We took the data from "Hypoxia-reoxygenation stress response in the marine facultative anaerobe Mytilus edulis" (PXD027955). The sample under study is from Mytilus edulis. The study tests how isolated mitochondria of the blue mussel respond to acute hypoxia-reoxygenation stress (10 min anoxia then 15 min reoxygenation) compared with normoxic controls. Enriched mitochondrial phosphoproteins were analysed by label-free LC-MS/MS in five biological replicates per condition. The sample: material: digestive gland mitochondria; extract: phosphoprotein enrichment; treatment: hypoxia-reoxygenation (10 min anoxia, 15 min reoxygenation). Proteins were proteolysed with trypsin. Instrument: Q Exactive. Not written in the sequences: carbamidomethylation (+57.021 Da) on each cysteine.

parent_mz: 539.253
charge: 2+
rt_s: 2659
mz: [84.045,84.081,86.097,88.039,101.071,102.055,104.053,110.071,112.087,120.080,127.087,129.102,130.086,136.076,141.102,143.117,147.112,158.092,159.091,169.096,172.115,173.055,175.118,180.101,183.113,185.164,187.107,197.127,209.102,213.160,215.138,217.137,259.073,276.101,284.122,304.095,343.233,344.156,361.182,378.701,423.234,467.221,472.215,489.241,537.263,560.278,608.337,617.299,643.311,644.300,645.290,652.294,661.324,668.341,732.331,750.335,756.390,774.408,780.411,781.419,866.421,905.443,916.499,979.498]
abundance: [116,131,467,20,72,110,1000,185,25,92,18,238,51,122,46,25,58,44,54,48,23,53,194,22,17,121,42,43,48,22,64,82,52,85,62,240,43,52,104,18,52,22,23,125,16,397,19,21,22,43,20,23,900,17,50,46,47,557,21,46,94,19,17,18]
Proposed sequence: GDMLTAQGER
Confidence: probable, 85%
Molecular formula: C42H72N14O17S | Theoretical neutral mass: 1076.4921 Da | Measured neutral mass: 1076.491 Da | Order not fixed by the main ion series: G1-D2, G8-E9
Peak identities:
y1 175.118
y3 361.182
y4 489.241
y5 560.278
y6 661.324
y7 774.408
y8 905.443
b2 173.055
b3 304.095
y1-NH3 158.092
y3-NH3 344.156
y4-NH3 472.215
y6-H2O 643.311
y6-NH3 644.300
y7-H2O 756.390
y7-H2O^2+ 378.701
a3 276.101
int LT-H2O 197.127
int LT 215.138
imm E-H2O 84.045
imm L/I 86.097
imm D 88.039
imm Q 101.071
imm E 102.055
imm M 104.053
imm R-NH3 112.087